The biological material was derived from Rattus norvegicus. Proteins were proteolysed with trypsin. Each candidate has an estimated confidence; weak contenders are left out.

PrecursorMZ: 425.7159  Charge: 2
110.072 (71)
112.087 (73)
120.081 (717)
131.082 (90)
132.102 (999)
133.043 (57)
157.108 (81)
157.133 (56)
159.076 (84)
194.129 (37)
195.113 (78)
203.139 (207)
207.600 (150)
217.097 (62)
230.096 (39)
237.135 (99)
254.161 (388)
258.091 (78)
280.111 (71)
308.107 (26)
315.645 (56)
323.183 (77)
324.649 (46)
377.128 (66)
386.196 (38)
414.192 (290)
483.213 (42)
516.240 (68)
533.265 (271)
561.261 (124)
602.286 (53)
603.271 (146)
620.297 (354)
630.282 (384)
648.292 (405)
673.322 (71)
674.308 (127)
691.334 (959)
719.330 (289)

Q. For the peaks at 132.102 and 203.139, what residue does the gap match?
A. gap=71.037; residue=alanine (A); residue mass=71.037

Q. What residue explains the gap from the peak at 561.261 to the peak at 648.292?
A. A residue mass of 87.032, that of serine (S), matches the observed gap of 87.031.

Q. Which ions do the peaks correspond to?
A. y1 132.102 | y2 203.139 | b2 254.161 | b3 414.192 | b4 561.261 | b5 648.292 | b5²⁺ 324.649 | b6 719.330 | b2-NH3 237.135 | b5-H2O 630.282 | b5-H2O²⁺ 315.645 | a3 386.196 | a4 533.265 | a5 620.297 | a6 691.334 | int(SA-CO) 131.082 | int(SA) 159.076 | int(PC[Carbamidomethyl]-CO) 230.096 | int(PC[Carbamidomethyl]) 258.091 | int(C[Carbamidomethyl]F-CO) 280.111 | int(C[Carbamidomethyl]F) 308.107 | immonium R-NH3 112.087 | immonium F 120.081 | immonium C(cam) 133.043

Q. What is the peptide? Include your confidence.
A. RPC[Carbamidomethyl]FSAL [0.98]